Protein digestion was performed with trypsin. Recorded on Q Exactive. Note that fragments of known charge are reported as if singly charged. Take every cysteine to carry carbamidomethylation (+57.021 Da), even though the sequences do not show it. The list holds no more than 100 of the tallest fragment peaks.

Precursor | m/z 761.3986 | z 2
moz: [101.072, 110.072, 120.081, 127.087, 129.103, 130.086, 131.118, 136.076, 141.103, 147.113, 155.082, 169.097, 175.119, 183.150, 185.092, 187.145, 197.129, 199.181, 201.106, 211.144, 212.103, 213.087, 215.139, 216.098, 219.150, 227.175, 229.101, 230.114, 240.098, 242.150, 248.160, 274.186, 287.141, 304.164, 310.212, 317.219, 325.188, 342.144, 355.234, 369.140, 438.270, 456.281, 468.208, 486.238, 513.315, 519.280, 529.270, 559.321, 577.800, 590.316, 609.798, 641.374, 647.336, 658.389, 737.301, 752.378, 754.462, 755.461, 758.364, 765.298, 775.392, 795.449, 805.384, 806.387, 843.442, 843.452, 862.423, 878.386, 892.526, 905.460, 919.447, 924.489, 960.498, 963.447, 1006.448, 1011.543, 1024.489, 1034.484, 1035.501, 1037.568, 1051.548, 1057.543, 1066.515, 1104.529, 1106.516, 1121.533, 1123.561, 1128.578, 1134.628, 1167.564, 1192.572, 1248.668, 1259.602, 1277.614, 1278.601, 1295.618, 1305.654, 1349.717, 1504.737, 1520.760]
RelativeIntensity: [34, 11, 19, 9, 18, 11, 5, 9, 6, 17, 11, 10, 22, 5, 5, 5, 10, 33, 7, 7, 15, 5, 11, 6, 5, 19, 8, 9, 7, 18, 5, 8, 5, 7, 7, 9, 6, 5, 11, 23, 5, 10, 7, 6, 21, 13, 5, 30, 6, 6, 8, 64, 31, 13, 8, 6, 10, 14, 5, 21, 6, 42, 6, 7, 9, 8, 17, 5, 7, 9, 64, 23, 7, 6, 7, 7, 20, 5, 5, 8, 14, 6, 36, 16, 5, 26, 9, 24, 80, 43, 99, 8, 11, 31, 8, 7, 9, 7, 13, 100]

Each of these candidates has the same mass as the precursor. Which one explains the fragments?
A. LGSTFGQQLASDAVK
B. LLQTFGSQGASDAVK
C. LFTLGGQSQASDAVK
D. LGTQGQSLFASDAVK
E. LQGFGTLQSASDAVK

The answer is B.

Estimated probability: 99%
Peak annotations:
101.072 Imm-Q
120.081 Imm-F
129.103 y1-H2O
130.086 y1-NH3
147.113 y1
199.181 a2
216.098 GAS internal
227.175 b2
317.219 y3
355.234 b3
438.270 b4-H2O
456.281 b4
519.280 y5
590.316 y6
647.336 y7
758.364 y8-NH3
775.392 y8
862.423 y9
919.447 y10
1066.515 y11
1167.564 y12
1277.614 y13-H2O
1278.601 y13-NH3
1295.618 y13